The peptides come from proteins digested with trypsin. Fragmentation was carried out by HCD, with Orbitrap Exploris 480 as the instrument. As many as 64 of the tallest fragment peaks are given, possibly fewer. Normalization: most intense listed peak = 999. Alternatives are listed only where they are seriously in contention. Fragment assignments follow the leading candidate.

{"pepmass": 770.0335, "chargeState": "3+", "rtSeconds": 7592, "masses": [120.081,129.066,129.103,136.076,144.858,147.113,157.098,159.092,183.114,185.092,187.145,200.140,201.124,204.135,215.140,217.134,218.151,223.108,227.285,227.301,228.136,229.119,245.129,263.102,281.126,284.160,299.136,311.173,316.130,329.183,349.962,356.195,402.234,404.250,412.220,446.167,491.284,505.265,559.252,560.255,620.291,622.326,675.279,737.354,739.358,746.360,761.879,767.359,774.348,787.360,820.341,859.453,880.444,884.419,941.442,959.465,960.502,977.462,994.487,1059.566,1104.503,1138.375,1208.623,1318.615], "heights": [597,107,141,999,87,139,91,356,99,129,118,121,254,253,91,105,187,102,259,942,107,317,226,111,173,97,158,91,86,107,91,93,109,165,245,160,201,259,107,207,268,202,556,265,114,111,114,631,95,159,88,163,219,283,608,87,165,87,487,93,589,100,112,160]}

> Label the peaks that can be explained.
147.113: y1+
218.151: y2+
505.265: y5+
620.291: y6+
767.359: y7+
880.444: y8+
994.487: y9+
1208.623: y11+
229.119: b2+
787.360: b7+
884.419: b8+
129.103: y1-H2O+
200.140: y2-H2O+
329.183: y3-H2O+
977.462: y9-NH3+
201.124: a2+
446.167: int(SGWD)
120.081: imm. F
159.092: imm. W

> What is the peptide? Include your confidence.
IDISGWDPSETLNLFDSAEAK
Estimated confidence: 90%
Lower-ranked matches: none in contention